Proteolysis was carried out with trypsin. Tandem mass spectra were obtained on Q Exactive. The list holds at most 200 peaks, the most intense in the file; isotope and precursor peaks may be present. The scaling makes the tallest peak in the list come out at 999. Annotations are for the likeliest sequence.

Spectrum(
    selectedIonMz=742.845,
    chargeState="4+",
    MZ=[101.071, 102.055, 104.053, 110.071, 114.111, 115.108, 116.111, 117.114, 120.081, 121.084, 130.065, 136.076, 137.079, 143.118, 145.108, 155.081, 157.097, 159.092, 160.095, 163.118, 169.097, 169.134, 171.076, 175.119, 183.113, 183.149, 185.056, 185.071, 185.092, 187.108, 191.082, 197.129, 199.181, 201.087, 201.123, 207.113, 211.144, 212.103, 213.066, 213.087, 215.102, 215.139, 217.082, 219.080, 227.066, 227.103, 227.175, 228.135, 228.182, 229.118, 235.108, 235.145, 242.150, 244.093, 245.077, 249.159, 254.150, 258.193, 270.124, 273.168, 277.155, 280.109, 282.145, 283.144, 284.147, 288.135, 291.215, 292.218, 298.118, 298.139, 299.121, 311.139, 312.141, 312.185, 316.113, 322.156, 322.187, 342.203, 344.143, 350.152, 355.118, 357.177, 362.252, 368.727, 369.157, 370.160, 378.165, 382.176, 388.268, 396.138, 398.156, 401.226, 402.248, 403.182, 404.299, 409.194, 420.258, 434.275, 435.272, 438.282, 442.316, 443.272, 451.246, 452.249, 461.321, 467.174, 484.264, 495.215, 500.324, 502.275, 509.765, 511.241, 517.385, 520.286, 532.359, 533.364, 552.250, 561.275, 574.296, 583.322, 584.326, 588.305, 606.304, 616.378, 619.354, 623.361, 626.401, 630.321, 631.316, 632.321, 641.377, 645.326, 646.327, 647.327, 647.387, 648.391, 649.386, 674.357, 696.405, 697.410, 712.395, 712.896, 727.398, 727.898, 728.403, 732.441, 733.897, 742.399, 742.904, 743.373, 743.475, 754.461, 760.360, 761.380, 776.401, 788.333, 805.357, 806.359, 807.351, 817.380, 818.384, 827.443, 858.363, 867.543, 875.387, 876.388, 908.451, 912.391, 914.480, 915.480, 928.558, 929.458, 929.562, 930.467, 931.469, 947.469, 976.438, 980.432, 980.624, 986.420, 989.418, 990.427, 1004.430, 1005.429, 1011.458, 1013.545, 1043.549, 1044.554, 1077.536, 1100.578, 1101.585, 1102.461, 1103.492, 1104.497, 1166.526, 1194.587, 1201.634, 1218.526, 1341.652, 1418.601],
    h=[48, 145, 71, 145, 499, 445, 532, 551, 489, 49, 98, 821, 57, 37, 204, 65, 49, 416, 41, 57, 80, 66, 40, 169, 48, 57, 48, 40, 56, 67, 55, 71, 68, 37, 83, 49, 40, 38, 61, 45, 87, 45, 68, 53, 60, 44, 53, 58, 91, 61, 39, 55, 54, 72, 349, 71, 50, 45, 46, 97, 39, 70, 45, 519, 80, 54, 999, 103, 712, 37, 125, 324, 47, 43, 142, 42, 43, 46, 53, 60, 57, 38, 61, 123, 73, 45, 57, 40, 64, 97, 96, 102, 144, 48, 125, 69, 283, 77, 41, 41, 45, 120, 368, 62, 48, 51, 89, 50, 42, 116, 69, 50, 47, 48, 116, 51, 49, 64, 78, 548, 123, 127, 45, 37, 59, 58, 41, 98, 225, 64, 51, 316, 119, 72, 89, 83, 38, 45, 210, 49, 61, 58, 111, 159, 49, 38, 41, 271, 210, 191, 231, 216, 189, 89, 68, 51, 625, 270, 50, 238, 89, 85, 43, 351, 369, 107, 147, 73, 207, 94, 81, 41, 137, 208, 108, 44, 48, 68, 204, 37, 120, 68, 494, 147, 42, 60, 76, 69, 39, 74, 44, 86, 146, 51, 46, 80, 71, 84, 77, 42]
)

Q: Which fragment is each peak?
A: y1 +K(itraq4) 291.22 | y2 +E 420.26 | y3 +Y 583.32 | y4 +L 696.41 | y5 +M 827.44 | y6 +S 914.48 | y7 +V 1013.55 | y8 +S 1100.58 | y9 +T 1201.63 | b1 +(itraq4)-Q 273.17 | b2 +Q 401.23 | b3 +T 502.28 | b4 +E 631.32 | b5 +E 760.36 | b6 +D 875.39 | b7 +E 1004.43 | b8 +V 1103.49 | b9 +D 1218.53 | b11 +EA 1418.60 | y2-H2O 402.25 | b3-H2O 484.26 | b6-NH3 858.36 | b7-H2O 986.42 | a7 976.44 | int. DEA 316.11 | int. DEV 344.14 | imm. Q 101.07 | imm. E 102.06 | imm. M 104.05 | imm. Y 136.08 | imm. W 159.09 | intact tag 145.11 | reporter ion 114.11 | reporter ion 115.11 | reporter ion 116.11 | reporter ion 117.11 | imm. Y iso1 137.08 | imm. W iso1 160.10 | y1 iso1 292.22 | y3 iso1 584.33 | b4 iso1 632.32 | y4 iso1 697.41 | b6 iso1 876.39 | y6 iso1 915.48 | b7 iso1 1005.43 | y8 iso1 1101.59 | b8 iso1 1104.50

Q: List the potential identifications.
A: (itraq4)-QQTEEDEVDEAYWTSVSMLYEK(itraq4)
Probability: 99%

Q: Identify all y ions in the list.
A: y1, y2, y3, y4, y5, y6, y7, y8 and y9.

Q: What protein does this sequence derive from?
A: Cytosolic 5'-nucleotidase 1B (Nt5c1b, Q91YE9), residues 232 to 253.